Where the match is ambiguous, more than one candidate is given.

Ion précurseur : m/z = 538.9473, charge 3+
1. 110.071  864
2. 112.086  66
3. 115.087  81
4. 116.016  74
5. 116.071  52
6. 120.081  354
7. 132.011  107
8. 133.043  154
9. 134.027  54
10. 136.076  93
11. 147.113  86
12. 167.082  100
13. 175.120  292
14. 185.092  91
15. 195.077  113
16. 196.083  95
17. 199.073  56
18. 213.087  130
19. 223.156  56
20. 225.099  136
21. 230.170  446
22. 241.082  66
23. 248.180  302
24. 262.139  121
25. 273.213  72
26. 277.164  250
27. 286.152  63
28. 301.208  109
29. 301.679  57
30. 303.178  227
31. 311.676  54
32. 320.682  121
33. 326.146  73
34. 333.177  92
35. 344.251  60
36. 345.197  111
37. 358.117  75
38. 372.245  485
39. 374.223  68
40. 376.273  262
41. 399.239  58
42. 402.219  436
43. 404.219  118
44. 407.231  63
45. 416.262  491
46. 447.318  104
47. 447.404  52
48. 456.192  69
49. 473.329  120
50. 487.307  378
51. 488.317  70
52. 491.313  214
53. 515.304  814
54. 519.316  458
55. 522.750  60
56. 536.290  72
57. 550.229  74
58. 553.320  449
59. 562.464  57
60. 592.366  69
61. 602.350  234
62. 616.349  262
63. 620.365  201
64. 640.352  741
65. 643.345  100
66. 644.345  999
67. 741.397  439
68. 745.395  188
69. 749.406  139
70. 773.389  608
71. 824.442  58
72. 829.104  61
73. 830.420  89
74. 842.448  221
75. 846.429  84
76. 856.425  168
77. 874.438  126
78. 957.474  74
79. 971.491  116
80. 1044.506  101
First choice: (+229.16)-DGLEETTSHLQR
Posterior probability: 0.99
Molecular formula: C64[13C]4H112N19[15N]O25
Theoretical neutral mass: 1613.8212 Da
Precursor error: -0.7 ppm
Backbone bonds with an ion: 11 of 11
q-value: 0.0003
Annotation:
* 175.120 = y1
* 303.178 = y2
* 416.262 = y3
* 553.320 = y4
* 277.164 = y4++
* 640.352 = y5
* 320.682 = y5++
* 741.397 = y6
* 842.448 = y7
* 971.491 = y8
* 345.197 = b1
* 402.219 = b2
* 515.304 = b3
* 644.345 = b4
* 773.389 = b5
* 874.438 = b6
* 286.152 = y2-NH3
* 399.239 = y3-NH3
* 536.290 = y4-NH3
* 311.676 = y5-H2O++
* 824.442 = y7-H2O
* 856.425 = b6-H2O
* 957.474 = b7-H2O
* 1044.506 = b8-H2O
* 374.223 = a2
* 487.307 = a3
* 616.349 = a4
* 745.395 = a5
* 225.099 = internal SH
* 326.146 = internal TSH
* 110.071 = imm. H
* 112.086 = imm. R-NH3
* 230.170 = tag ion

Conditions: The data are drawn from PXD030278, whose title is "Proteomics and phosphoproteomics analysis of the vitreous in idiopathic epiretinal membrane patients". The biological source of the sample is Homo sapiens. Experimental condition: material: vitreous humor. Digest: trypsin. Instrument: Orbitrap Exploris 480 (fragmentation by HCD).